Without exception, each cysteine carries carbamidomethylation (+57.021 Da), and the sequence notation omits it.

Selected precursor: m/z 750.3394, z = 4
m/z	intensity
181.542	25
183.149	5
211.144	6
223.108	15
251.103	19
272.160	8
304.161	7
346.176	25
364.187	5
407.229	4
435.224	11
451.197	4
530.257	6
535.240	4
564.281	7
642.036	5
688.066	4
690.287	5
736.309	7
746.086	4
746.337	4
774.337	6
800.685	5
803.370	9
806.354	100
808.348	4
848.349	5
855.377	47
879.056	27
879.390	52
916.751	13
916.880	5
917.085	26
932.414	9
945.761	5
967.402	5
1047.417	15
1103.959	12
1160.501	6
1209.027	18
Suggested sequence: YSIAFPLLCTHFMSCTHELCPEER
Probability correct: 0.99
Modifications: only the fixed ones; Formula: C131H196N34O39S4; Mass error: +0.1 ppm; Organism: Homo sapiens
Explained peaks: 304.161 = y2 | 530.257 = y4 | 690.287 = y5 | 803.370 = y6 | 932.414 = y7 | 535.240 = y8++ | 848.349 = y13++ | 916.880 = y14++ | 967.402 = y15++ | 1047.417 = y16++ | 1103.959 = y17++ | 736.309 = y17+++ | 1160.501 = y18++ | 1209.027 = y19++ | 806.354 = y19+++ | 855.377 = y20+++ | 879.056 = y21+++ | 916.751 = y22+++ | 945.761 = y23+++ | 251.103 = b2 | 364.187 = b3 | 435.224 = b4 | 346.176 = b3-H2O | 564.281 = b5-H2O | 223.108 = a2 | 407.229 = a4 | 746.086 = precursor-NH3++++ | 183.149 = int(PL-CO) | 211.144 = int(PL) | 272.160 = int(SIA) | 746.337 = precursor-NH3++++ M+1 | 879.390 = y21+++ M+1 | 917.085 = y22+++ M+1

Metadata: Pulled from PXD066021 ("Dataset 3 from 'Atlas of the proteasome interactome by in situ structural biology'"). Derived from Homo sapiens. Recorded for this sample: strain: HCT116; material: cells; genotype: RPN11 biotin-TEV tagged knock-in; treatment: in situ SDA UV crosslinking. Digest: trypsin. For these measurements the instrument was Orbitrap Eclipse.